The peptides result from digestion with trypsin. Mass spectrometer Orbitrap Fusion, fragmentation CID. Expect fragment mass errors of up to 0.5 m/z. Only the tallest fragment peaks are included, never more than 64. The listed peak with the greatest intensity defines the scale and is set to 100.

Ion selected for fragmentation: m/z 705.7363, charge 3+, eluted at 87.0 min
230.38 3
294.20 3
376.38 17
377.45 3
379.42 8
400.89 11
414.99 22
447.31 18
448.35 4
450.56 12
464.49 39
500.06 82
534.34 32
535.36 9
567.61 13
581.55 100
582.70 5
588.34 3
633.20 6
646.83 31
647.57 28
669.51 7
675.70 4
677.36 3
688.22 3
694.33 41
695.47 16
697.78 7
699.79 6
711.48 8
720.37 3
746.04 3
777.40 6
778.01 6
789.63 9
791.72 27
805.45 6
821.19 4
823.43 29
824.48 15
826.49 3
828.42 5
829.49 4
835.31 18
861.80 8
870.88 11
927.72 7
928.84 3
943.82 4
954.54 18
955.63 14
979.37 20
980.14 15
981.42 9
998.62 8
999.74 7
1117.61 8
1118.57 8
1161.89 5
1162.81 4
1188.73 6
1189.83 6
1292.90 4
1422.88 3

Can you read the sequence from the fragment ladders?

Since the precursor at m/z 705.7363 has charge 3+, its neutral mass is 2114.187 Da.

y series, read from the C-terminus, starting from water plus a proton (19.018):
y1 376.38: +357.36 = K(+229.16)
y2 447.31: +70.93 = A
y3 534.34: +87.03 = S
y4 694.33: +159.99 = C(+57.02)
y5 823.43: +129.10 = E
y6 954.54: +131.11 = M
y7 1117.61: +163.07 = Y
Delta (MH+ - last y): 997.58 = residues not identified by this step

We read the b series from the N-terminus, starting from a proton (1.007):
b 927.72: +926.71 = residues not identified by this step
b 998.62: +70.90 = A
b 1161.89: +163.27 = Y
b 1292.90: +131.01 = M

So far the sequence reads [gap 926.71]AYMEC[Carbamidomethyl]SAK[TMT6plex], with masses in place of the unread parts.

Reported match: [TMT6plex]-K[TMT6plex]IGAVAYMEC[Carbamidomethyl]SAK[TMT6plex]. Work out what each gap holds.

[TMT6plex]-K[TMT6plex]IGAV accounts for the 926.71 gap (calc. 926.632).
Peptide mass: 2114.184 Da (calculated).

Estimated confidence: firm, 99%
Marked peaks:
y1: 376.38
y2: 447.31
y3: 534.34
y4: 694.33
y5: 823.43
y6: 954.54
y7: 1117.61
b1(2+): 294.20
b3(2+): 379.42
b4(2+): 414.99
b5: 927.72
b5(2+): 464.49
b6: 998.62
b6(2+): 500.06
b7: 1161.89
b7(2+): 581.55
b8: 1292.90
b8(2+): 646.83
b9(2+): 711.48
b10(2+): 791.72
b11(2+): 835.31
b12(2+): 870.88
y4-NH3: 677.36
y5-H2O: 805.45
b12-H2O(2+) or b12-NH3(2+): 861.80
y1 M+1: 377.45
y2 M+1: 448.35
y3 M+1: 535.36
y4 M+1: 695.47
y5 M+1: 824.48
b5 M+1: 928.84
y6 M+1: 955.63
b7 M+1: 1162.81